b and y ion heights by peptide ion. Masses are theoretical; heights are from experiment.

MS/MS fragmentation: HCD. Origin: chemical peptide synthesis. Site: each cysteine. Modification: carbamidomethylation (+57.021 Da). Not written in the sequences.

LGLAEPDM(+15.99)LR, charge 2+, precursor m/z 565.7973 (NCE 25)
171.113 ... 7% "b(2)"
175.119 ... 2% "y(1)"
284.197 ... 23% "b(3)"
288.203 ... 1% "y(2)"
324.163 ... 4% "y(5)++"
355.234 ... 12% "b(4)"
388.684 ... 2% "y(6)++"
424.203 ... 2% "y(7)++"
435.238 ... 2% "y(3)"
480.745 ... 10% "y(8)++"
484.277 ... 17% "b(5)"
509.255 ... 3% "y(9)++"
550.265 ... 1% "y(4)"
647.318 ... 100% "y(5)"
776.361 ... 35% "y(6)"
847.398 ... 38% "y(7)"
960.482 ... 3% "y(8)"
1017.503 ... 8% "y(9)"

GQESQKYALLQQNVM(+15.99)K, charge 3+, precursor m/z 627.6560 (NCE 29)
147.113 ... 23% "y(1)"
186.087 ... 76% "b(2)"
294.148 ... 38% "y(2)"
315.130 ... 14% "b(3)"
382.192 ... 9% "y(6)++"
393.217 ... 18% "y(3)"
402.162 ... 3% "b(4)"
438.734 ... 13% "y(7)++"
446.712 ... 10% "b(8)++"
495.276 ... 3% "y(8)++"
503.254 ... 5% "b(9)++"
507.260 ... 38% "y(4)"
530.221 ... 11% "b(5)"
559.796 ... 3% "b(10)++"
635.318 ... 65% "y(5)"
658.315 ... 7% "b(6)"
676.374 ... 12% "y(11)++"
763.377 ... 100% "y(6)"
783.919 ... 27% "y(13)++"
821.379 ... 15% "b(7)"
848.440 ... 49% "y(14)++"
876.461 ... 62% "y(7)"
892.416 ... 70% "b(8)"
989.545 ... 26% "y(8)"
1005.500 ... 85% "b(9)"
1060.582 ... 16% "y(9)"
1118.584 ... 20% "b(10)"
1223.645 ... 11% "y(10)"
1351.740 ... 3% "y(11)"

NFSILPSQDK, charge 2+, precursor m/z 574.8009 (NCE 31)
147.113 ... 1% "y(1)"
262.119 ... 33% "b(2)"
349.151 ... 9% "b(3)"
390.198 ... 4% "y(3)"
462.235 ... 2% "b(4)"
477.230 ... 8% "y(4)"
574.283 ... 100% "y(5)"
687.367 ... 43% "y(6)"
800.451 ... 23% "y(7)"
887.483 ... 71% "y(8)"
1034.552 ... 1% "y(9)"

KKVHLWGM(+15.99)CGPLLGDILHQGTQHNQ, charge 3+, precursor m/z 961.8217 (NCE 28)
129.102 ... 67% "b(2)++"
147.076 ... 67% "y(1)"
257.197 ... 22% "b(2)"
261.119 ... 89% "y(2)"
356.266 ... 56% "b(3)"
398.178 ... 78% "y(3)"
475.215 ... 67% "y(8)++"
493.325 ... 56% "b(4)"
531.757 ... 11% "y(9)++"
588.299 ... 22% "y(10)++"
606.409 ... 89% "b(5)"
607.302 ... 33% "b(10)++"
627.284 ... 11% "y(5)"
655.828 ... 22% "b(11)++"
674.324 ... 22% "y(12)++"
684.306 ... 78% "y(6)"
712.370 ... 67% "b(12)++"
768.913 ... 78% "b(13)++"
792.488 ... 56% "b(6)"
812.365 ... 33% "y(7)"
835.934 ... 11% "y(15)++"
854.937 ... 67% "b(15)++"
864.445 ... 22% "y(16)++"
911.479 ... 44% "b(16)++"
944.460 ... 33% "y(17)++"
949.423 ... 100% "y(8)"
968.021 ... 33% "b(17)++"
1036.550 ... 22% "b(18)++"
1046.489 ... 22% "y(19)++"
1062.508 ... 44% "y(9)"
1100.580 ... 11% "b(19)++"
1139.528 ... 33% "y(20)++"
1175.592 ... 22% "y(10)"
1264.600 ... 11% "y(22)++"
1347.640 ... 33% "y(12)"

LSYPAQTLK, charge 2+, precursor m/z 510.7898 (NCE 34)
147.113 ... 4% "y(1)"
201.123 ... 14% "b(2)"
260.197 ... 2% "y(2)"
329.200 ... 31% "y(6)++"
361.245 ... 9% "y(3)"
410.732 ... 9% "y(7)++"
489.303 ... 6% "y(4)"
560.340 ... 14% "y(5)"
657.393 ... 100% "y(6)"
820.456 ... 23% "y(7)"
907.488 ... 21% "y(8)"

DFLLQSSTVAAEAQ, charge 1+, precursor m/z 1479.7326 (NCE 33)
147.076 ... 5% "y(1)"
218.114 ... 6% "y(2)"
263.103 ... 38% "b(2)"
347.156 ... 2% "y(3)"
376.187 ... 100% "b(3)"
418.193 ... 7% "y(4)"
489.271 ... 45% "b(4)"
617.329 ... 22% "b(5)"
689.346 ... 2% "y(7)"
704.361 ... 33% "b(6)"
791.393 ... 3% "b(7)"
892.441 ... 3% "b(8)"
991.509 ... 3% "b(9)"
1062.547 ... 3% "b(10)"

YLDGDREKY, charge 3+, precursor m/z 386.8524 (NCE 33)
182.081 ... 83% "y(1)"
277.155 ... 4% "b(2)"
298.164 ... 11% "y(4)++"
310.176 ... 17% "y(2)"
355.677 ... 5% "y(5)++"
360.669 ... 4% "b(6)++"
384.188 ... 63% "y(6)++"
439.219 ... 3% "y(3)"
441.701 ... 57% "y(7)++"
489.238 ... 7% "b(8)++"
498.243 ... 21% "y(8)++"
595.320 ... 26% "y(4)"
710.347 ... 10% "y(5)"
720.331 ... 9% "b(6)"
767.368 ... 96% "y(6)"
882.395 ... 100% "y(7)"

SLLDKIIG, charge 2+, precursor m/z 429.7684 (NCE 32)
189.123 ... 21% "y(2)"
201.123 ... 100% "b(2)"
302.207 ... 4% "y(3)"
314.207 ... 6% "b(3)"
329.710 ... 4% "y(6)++"
429.234 ... 15% "b(4)"
430.302 ... 17% "y(4)"
545.329 ... 43% "y(5)"
557.329 ... 17% "b(5)"
658.413 ... 53% "y(6)"
670.413 ... 64% "b(6)"

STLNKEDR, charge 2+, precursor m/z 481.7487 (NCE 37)
175.119 ... 100% "y(1)"
189.087 ... 33% "b(2)"
274.145 ... 4% "y(4)++"
290.146 ... 33% "y(2)"
331.167 ... 19% "y(5)++"
387.709 ... 15% "y(6)++"
416.214 ... 3% "b(4)"
419.188 ... 31% "y(3)"
438.233 ... 11% "y(7)++"
547.283 ... 42% "y(4)"
661.326 ... 92% "y(5)"
774.410 ... 50% "y(6)"
875.458 ... 2% "y(7)"